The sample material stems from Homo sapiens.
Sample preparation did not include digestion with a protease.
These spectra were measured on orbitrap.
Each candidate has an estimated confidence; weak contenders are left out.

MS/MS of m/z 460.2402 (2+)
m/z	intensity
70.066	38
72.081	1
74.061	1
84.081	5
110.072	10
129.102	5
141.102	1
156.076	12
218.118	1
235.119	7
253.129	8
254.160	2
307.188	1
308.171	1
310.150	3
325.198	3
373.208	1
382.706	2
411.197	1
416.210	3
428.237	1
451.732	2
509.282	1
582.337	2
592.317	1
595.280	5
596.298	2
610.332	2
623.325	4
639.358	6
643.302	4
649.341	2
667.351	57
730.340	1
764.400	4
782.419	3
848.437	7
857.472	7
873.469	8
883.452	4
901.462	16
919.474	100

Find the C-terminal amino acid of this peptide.
Histidine, symbol H.

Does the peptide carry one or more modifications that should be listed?
No, none to report.

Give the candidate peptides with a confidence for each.
APRPSTGPH, almost certain

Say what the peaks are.
919.47 prec+; 667.35 b7+; 70.07 imm(P); 156.08 y1+; 110.07 imm(H); 253.13 y2+; 848.44 y8+; 235.12 y2-H2O+; 639.36 a7+; 595.28 y6+; 764.40 b8+; 416.21 y8-NH3++; 310.15 y3+; 325.20 b3+; 582.34 a6+; 254.16 PR internal; 610.33 b6+; 382.71 b8++; 649.34 b7-H2O+; 592.32 b6-H2O+; 141.10 a2+; 307.19 b3-H2O+; 509.28 b5+; 308.17 b3-NH3+; 74.06 imm(T); 411.20 y4+

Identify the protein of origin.
Small ribosomal subunit protein eS4, X isoform (RPS4X, P62701), residues 28 to 36; it is shared, with other genes numbering 2.

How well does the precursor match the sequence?
theoretical_mz=460.2409; error=-1.4 ppm.

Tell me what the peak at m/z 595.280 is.
The ion y6+ accounts for m/z 595.280: the last 6 residues (PSTGPH), charge 1+.